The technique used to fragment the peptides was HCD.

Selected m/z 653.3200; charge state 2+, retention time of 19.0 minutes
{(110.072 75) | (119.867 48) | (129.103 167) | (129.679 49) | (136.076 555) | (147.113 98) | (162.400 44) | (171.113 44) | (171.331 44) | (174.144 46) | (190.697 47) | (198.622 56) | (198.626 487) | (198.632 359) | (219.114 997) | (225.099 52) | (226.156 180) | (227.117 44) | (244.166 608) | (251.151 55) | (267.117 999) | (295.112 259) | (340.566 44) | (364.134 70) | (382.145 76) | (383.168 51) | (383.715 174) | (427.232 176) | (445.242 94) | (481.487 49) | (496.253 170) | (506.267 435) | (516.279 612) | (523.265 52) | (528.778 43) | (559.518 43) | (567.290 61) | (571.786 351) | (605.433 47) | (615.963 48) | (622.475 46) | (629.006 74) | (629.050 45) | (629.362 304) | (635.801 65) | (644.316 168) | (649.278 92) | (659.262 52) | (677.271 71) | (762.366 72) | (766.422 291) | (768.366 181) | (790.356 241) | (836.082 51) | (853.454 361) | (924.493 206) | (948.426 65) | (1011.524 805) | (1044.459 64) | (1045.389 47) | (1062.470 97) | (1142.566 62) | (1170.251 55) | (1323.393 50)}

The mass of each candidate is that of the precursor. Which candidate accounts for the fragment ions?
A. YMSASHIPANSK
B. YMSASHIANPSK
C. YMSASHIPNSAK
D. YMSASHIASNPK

Answer: D
A count of matched b and y ions gives 16 for A, 17 for B, 16 for C and 20 for D.

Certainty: near certain
Interpreted peaks: 110.072 is imm(H), 129.103 is y1-H2O, 136.076 is imm(Y), 147.113 is y1, 225.099 is int(SH), 226.156 is y2-H2O, 244.166 is y2, 251.151 is int(HI), 267.117 is a2, 295.112 is b2, 364.134 is b3-H2O, 382.145 is b3, 383.168 is int(SASH), 383.715 is y7^2, 427.232 is y8^2, 445.242 is y4, 506.267 is y10^2, 516.279 is y5, 571.786 is y11^2, 629.362 is y6, 644.316 is precursor-H2O^2, 649.278 is a6, 659.262 is b6-H2O, 677.271 is b6, 762.366 is a7, 766.422 is y7, 790.356 is b7, 853.454 is y8, 924.493 is y9, 948.426 is b9, 1011.524 is y10, 1044.459 is b10-H2O, 1062.470 is b10, 1142.566 is y11